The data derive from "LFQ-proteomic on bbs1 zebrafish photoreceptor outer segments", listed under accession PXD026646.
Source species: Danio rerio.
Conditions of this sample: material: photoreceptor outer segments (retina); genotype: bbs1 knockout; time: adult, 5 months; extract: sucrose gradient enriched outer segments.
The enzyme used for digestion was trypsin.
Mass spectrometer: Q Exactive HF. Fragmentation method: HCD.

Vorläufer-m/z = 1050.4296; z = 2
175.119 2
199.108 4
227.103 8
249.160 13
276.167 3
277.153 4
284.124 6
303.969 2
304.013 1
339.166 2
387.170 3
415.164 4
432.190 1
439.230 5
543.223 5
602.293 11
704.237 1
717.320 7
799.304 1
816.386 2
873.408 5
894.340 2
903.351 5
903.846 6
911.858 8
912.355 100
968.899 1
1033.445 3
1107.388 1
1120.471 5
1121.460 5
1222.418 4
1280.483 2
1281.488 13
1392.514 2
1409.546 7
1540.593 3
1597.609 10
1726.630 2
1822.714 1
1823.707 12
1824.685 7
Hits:
1. YIPEGMQ[+0.9840]C[+57.0215]SC[+57.0215]GVDYYTR | tentative
Annotation:
175.119  y1 +R
276.167  y2 +T
439.230  y3 +Y
602.293  y4 +Y
717.320  y5 +D
816.386  y6 +V
873.408  y7 +G
1033.445  y8 +C[+57.0215]
1120.471  y9 +S
1409.546  y11 +Q[+0.9840]C[+57.0215]
1540.593  y12 +M
1597.609  y13 +G
799.304  y13++
1726.630  y14 +E
1823.707  y15 +P
912.355  y15++
968.899  y16++ +I
277.153  b2 +YI
1824.685  b15
1392.514  y11-NH3
903.351  y15-H2O++
903.846  y15-NH3++
249.160  a2
199.108  int(PE-CO)
227.103  int(PE)
284.124  int(PEG)
415.164  int(PEGM)
704.237  int(PEGMQ[+0.9840]C[+57.0215])